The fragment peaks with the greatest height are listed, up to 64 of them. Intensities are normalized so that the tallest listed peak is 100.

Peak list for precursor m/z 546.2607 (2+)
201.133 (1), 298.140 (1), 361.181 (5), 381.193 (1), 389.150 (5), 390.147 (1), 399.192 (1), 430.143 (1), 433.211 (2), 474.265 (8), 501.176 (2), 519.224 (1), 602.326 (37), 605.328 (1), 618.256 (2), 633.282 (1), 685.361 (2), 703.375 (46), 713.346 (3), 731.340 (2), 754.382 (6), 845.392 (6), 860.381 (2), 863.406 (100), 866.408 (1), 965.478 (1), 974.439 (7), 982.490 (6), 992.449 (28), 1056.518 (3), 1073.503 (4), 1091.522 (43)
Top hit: VEC(+57.02)TGALEGR - 99%
PTMs: carbamidomethylation on C3
Formula: C43H74N14O17S
Monoisotopic mass: 1090.5077 Da
Precursor neutral mass: 1090.507 Da
Ion assignments:
- 361.18: y3
- 389.15: b3
- 390.15: C(+57.02)TGA internal
- 474.27: y4
- 602.33: y6
- 618.26: b6
- 685.36: y7-H2O
- 703.38: y7
- 731.34: b7
- 845.39: y8-H2O
- 860.38: b8
- 863.41: y8
- 974.44: y9-H2O
- 992.45: y9
- 1091.52: parent

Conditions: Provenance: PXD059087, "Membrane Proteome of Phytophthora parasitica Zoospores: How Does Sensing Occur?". The sample under study is from Phytophthora nicotianae. Recorded for this sample: material: zoospore cell body membrane fraction; time: zoospore stage; medium: V8 liquid medium, then 2% water agar for 7 days, zoospores released in water; extract: membrane-enriched (Mem-PER), SDS-PAGE gel band in-gel tryptic digest. Peptides were generated by digestion with trypsin. The instrument used was timsTOF Pro.